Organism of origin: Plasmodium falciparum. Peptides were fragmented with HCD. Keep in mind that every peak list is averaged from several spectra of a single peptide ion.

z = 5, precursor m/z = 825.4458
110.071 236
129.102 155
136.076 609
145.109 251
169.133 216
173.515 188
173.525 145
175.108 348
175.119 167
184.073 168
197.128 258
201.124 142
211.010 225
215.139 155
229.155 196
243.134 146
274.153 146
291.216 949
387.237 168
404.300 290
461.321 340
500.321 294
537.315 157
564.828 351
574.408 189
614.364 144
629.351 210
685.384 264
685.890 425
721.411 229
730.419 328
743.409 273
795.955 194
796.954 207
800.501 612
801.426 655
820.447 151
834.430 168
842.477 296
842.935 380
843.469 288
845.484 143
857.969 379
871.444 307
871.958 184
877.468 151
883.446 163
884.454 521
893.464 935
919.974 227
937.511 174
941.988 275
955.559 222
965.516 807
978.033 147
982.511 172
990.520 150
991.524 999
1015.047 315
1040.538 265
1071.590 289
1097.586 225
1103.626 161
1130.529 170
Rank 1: [iTRAQ4plex]-ELLTEFGYK[iTRAQ4plex]GEETPVIVGSALC[Carbamidomethyl]ALEGRDPELGLK[iTRAQ4plex] - 99%
Peak annotations: 136.076 immonium Y; 145.109 tag ion; 169.133 int PV-CO; 197.128 int PV; 215.139 int LT; 243.134 int LE; 274.153 b1; 291.216 y1; 387.237 b2; 404.300 y2; 461.321 y3; 500.321 b3; 564.828 y9^2; 574.408 y4; 629.351 y10^2; 685.384 b9^2; 685.890 y11^2; 721.411 y12^2; 730.419 b5; 800.501 y6; 801.426 y13^2; 834.430 b12-NH3^2; 842.935 b12^2; 857.969 y14^2; 884.454 b13-H2O^2; 893.464 b13^2; 941.988 b14^2; 965.516 y17^2; 982.511 b15-H2O^2; 991.524 b15^2; 1015.047 y18^2